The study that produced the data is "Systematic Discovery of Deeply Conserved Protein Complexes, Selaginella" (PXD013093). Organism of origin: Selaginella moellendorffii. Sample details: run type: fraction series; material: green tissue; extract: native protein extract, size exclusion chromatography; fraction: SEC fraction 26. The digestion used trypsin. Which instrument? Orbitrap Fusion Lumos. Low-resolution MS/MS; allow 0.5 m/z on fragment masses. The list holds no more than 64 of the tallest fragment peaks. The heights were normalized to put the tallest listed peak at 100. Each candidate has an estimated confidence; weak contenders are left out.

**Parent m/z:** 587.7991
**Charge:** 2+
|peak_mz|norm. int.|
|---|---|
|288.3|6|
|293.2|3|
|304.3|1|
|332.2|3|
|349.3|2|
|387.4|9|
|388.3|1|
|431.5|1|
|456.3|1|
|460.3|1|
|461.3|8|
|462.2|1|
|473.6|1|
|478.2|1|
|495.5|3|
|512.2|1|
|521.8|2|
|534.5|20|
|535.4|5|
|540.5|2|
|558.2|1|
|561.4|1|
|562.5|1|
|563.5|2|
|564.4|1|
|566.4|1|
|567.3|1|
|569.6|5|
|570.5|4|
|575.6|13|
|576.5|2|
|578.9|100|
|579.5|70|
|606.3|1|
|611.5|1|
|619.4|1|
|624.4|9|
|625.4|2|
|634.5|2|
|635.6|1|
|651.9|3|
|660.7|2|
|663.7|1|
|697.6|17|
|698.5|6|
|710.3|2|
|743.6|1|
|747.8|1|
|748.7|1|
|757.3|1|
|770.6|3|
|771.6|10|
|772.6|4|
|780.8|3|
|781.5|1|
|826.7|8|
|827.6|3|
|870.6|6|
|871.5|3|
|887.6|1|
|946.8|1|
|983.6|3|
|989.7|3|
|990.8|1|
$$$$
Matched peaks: {"y2": 288.3, "y3": 387.4, "y4": 534.5, "y5": 697.6, "y6": 826.7, "y7": 989.7, "y7++": 495.5, "b3-NH3": 332.2, "b4-NH3": 461.3, "b5-NH3": 624.4, "b6-NH3": 771.6, "b7-NH3": 870.6, "b8-NH3": 983.6, "parent-H2O++": 578.9, "y3 M+1": 388.3, "b4-NH3 M+1": 462.2, "y4 M+1": 535.4, "b5-NH3 M+1": 625.4, "y5 M+1": 698.5, "b6-NH3 M+1": 772.6, "y6 M+1": 827.6, "b7-NH3 M+1": 871.5, "y7 M+1": 990.8}
Peptide call: QGYEYFVLR
Posterior probability: 0.99
Modified residues: none
Formula: C56H79N13O15
Monoisotopic mass: 1173.5819 Da
Backbone bonds with an ion: 6 of 8
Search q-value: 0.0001